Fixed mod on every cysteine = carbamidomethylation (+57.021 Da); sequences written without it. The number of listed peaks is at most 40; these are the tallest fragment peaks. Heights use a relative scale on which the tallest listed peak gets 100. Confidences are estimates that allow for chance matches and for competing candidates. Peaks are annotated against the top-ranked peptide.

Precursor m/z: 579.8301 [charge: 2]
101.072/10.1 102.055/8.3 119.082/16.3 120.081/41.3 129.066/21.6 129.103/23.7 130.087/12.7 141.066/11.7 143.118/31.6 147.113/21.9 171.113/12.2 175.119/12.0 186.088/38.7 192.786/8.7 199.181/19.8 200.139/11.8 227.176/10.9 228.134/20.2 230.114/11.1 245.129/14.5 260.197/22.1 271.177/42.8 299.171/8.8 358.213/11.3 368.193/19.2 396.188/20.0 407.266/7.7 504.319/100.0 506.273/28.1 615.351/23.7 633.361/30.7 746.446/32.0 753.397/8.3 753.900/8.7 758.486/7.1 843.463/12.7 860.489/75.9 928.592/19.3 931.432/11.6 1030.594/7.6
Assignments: 101.072 is a2, 102.055 is imm(E), 120.081 is imm(F), 129.066 is b2, 129.103 is y1-H2O, 130.087 is y1-NH3, 143.118 is int(GL-CO), 147.113 is y1, 171.113 is int(GL), 186.088 is b3, 200.139 is int(LN-CO), 228.134 is int(LN), 245.129 is int(PF), 260.197 is y2, 271.177 is a4, 299.171 is b4, 358.213 is int(PFL), 396.188 is b5-NH3, 407.266 is y3, 504.319 is y4, 615.351 is y5-H2O, 633.361 is y5, 746.446 is y6, 843.463 is y7-NH3, 860.489 is y7, 1030.594 is y9
Potential peptides: {"AGGLNLEPFLK": "almost certain, 99%"}
PTMs: none
Molecular formula: C54H87N13O15
Monoisotopic mass: 1157.6445 Da
Matched intensity: 77%
Source protein: Monocyte differentiation antigen CD14 (CD14, P08571)
Location: 61-71
Species: Homo sapiens
Precursor neutral mass: 1157.646 Da
Order not shown by the fragments: A1-G2

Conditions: The sample material stems from Homo sapiens. The sample: material: saliva; clinical group: healthy; fraction: 3. Method used for fragmentation: HCD.